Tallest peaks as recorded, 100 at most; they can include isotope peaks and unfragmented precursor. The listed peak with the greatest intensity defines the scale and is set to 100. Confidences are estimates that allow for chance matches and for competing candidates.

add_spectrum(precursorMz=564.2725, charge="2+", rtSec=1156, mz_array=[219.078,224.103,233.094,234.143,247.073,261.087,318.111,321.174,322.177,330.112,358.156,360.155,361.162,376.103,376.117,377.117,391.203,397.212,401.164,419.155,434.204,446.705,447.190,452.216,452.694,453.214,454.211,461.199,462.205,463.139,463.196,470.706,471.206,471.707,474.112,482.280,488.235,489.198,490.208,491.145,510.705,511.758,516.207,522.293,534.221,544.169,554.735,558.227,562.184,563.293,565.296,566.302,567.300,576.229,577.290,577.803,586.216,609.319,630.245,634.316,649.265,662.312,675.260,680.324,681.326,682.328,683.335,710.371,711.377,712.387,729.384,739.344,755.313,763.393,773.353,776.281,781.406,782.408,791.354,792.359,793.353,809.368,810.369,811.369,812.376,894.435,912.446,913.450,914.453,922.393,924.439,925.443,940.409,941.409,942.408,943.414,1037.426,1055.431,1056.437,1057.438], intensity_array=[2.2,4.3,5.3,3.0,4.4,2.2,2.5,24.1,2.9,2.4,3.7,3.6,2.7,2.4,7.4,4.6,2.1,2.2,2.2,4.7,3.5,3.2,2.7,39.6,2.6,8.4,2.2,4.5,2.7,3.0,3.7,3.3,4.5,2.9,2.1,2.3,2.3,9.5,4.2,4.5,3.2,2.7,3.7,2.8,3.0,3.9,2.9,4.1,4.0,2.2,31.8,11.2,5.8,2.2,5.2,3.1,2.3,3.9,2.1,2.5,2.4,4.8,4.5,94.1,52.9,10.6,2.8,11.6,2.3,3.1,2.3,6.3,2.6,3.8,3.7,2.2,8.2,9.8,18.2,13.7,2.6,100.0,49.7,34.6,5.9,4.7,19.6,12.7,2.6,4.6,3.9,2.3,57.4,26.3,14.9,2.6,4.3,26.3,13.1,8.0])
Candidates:
* SQMATSLDFK (0.90)
Modified residues: none
Elemental formula: C48H78N12O17S
Precursor error: -2.1 ppm
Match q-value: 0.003
Source protein: Isoform 3 of NTF2-related export protein 2 (NXT2, Q9NPJ8-3)
Order not shown by the fragments: S1-Q2, L7-K10
Annotated peaks: y4 = 522.293, y5 = 609.319, y6 = 710.371, y7 = 781.406, y7++ = 391.203, y8 = 912.446, y7-H2O = 763.393, y8-H2O = 894.435, y9-H2O++ = 511.758, b3-NH3 = 330.112, y6 isotope = 711.377, y8 isotope = 913.450, y8 2nd isotope = 914.453
Another precursor seems to contribute: ADMEDLMSSK, 2+, precursor 563.74. Ions: y2 = 234.143, b3 = 318.111, y3 = 321.174, y4 = 452.216, y5 = 565.296, b6 = 675.260, y6 = 680.324, y7 = 809.368, y8 = 940.409, y9 = 1055.431

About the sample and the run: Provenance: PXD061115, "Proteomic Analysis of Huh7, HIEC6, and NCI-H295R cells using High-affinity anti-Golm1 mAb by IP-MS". The sample comes from Homo sapiens. Conditions of this sample: strain: NCI-H295R; treatment: control IgG pull-down; extract: immunoprecipitation. The peptides result from digestion with trypsin. The instrument used was Bruker Daltonics timsTOF series.